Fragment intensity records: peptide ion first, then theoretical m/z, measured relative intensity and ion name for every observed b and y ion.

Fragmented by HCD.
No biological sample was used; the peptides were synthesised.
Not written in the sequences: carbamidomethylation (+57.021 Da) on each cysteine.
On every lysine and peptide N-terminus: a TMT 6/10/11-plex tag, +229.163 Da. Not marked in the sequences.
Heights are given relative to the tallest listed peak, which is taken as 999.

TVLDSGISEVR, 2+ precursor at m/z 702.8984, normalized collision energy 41
<pre>
Masse 175.119, Int. 859 = y1
Masse 274.187, Int. 979 = y2
Masse 331.218, Int. 639 = b1
Masse 403.230, Int. 40 = y3
Masse 430.286, Int. 450 = b2
Masse 490.262, Int. 70 = y4
Masse 543.370, Int. 230 = b3
Masse 603.346, Int. 30 = y5
Masse 658.397, Int. 559 = b4
Masse 660.367, Int. 100 = y6
Masse 745.429, Int. 170 = b5
Masse 747.400, Int. 999 = y7
Masse 802.451, Int. 669 = b6
Masse 862.427, Int. 150 = y8
Masse 915.535, Int. 130 = b7
Masse 975.511, Int. 150 = y9
Masse 1002.567, Int. 100 = b8
Masse 1074.579, Int. 130 = y10
Masse 1131.609, Int. 80 = b9
</pre>

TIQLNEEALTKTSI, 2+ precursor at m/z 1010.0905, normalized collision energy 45
<pre>
Masse 331.218, Int. 999 = b1
Masse 444.302, Int. 549 = b2
Masse 572.361, Int. 739 = b3
Masse 677.440, Int. 120 = y4
Masse 685.445, Int. 220 = b4
Masse 778.487, Int. 140 = y5
Masse 799.488, Int. 210 = b5
Masse 891.571, Int. 50 = y6
Masse 928.530, Int. 170 = b6
Masse 962.608, Int. 50 = y7
Masse 1057.573, Int. 230 = b7
Masse 1091.651, Int. 30 = y8
Masse 1128.610, Int. 110 = b8
Masse 1241.694, Int. 30 = b9
Masse 1334.736, Int. 10 = y10
Masse 1342.742, Int. 20 = b10
</pre>

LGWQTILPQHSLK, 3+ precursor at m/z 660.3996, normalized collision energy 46
<pre>
Masse 343.254, Int. 390 = b1
Masse 357.229, Int. 190 = y4++
Masse 376.276, Int. 919 = y1
Masse 400.276, Int. 689 = b2
Masse 489.360, Int. 539 = y2
Masse 576.392, Int. 989 = y3
Masse 586.355, Int. 839 = b3
Masse 713.451, Int. 290 = y4
Masse 714.414, Int. 999 = b4
Masse 815.461, Int. 729 = b5
Masse 841.509, Int. 30 = y5
Masse 928.545, Int. 180 = b6
Masse 938.562, Int. 100 = y6
Masse 1041.629, Int. 60 = b7
</pre>

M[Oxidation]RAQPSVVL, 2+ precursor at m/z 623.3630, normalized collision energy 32
<pre>
Masse 132.102, Int. 50 = y1
Masse 231.170, Int. 280 = y2
Masse 330.239, Int. 10 = y3
Masse 366.705, Int. 90 = b4++
Masse 377.206, Int. 10 = b1
Masse 415.231, Int. 20 = b5++
Masse 458.747, Int. 240 = b6++
Masse 508.281, Int. 789 = b7++
Masse 514.324, Int. 100 = y5
Masse 533.307, Int. 20 = b2
Masse 557.816, Int. 999 = b8++
Masse 604.344, Int. 20 = b3
Masse 642.382, Int. 10 = y6
Masse 732.402, Int. 60 = b4
Masse 869.520, Int. 20 = y8
Masse 916.487, Int. 20 = b6
Masse 1015.556, Int. 80 = b7
Masse 1114.624, Int. 10 = b8
</pre>

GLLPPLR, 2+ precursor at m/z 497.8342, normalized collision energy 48
<pre>
Masse 175.119, Int. 769 = y1
Masse 287.192, Int. 410 = b1
Masse 288.203, Int. 50 = y2
Masse 385.256, Int. 70 = y3
Masse 400.276, Int. 999 = b2
Masse 482.309, Int. 270 = y4
Masse 513.360, Int. 989 = b3
Masse 595.393, Int. 30 = y5
Masse 610.413, Int. 20 = b4
Masse 708.477, Int. 10 = y6
</pre>

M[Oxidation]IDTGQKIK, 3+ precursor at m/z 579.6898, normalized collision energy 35
<pre>
Masse 376.276, Int. 300 = y1
Masse 489.360, Int. 100 = y2
Masse 516.352, Int. 300 = y5++
Masse 566.876, Int. 999 = y6++
Masse 605.317, Int. 100 = b3
Masse 624.390, Int. 200 = y7++
Masse 680.932, Int. 300 = y8++
</pre>